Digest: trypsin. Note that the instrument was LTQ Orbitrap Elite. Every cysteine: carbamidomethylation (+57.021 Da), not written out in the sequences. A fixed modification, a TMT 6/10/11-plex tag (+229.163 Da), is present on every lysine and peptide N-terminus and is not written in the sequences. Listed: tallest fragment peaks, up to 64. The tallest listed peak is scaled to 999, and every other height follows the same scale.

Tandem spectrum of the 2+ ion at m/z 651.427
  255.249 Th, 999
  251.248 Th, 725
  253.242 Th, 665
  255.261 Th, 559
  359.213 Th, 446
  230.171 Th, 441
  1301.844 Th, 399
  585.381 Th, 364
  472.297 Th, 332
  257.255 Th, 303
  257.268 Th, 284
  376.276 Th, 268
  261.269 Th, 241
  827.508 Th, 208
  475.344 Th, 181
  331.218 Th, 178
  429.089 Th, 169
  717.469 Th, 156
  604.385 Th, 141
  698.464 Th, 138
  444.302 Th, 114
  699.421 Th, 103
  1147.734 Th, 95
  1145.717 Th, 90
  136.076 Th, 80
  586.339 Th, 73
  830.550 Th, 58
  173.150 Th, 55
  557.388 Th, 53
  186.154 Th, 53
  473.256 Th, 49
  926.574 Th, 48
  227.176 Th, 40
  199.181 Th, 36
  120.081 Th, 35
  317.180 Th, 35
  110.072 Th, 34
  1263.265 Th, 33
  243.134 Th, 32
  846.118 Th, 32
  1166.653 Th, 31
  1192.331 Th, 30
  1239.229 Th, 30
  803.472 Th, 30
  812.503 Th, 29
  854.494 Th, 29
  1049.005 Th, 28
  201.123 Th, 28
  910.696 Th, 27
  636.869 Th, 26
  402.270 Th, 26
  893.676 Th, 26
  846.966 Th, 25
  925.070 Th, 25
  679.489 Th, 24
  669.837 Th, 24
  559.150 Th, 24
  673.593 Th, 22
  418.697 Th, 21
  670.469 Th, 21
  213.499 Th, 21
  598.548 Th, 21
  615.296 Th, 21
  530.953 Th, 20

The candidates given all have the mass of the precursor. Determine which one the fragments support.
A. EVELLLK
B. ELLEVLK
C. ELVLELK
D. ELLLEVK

D
Looking at matched b and y ions, we get 3 for A, 7 for B, 5 for C and 11 for D.

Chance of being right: 0.99
Identified fragments: 359.21 is b1+; 230.17 is whole tag; 1301.84 is prec+; 585.38 is b3+; 472.30 is b2+; 376.28 is y1+; 827.51 is b5+; 475.34 is y2+; 331.22 is a1+; 717.47 is y4+; 604.39 is y3+; 698.46 is b4+; 444.30 is a2+; 830.55 is y5+; 557.39 is a3+; 926.57 is b6+; 670.47 is a4+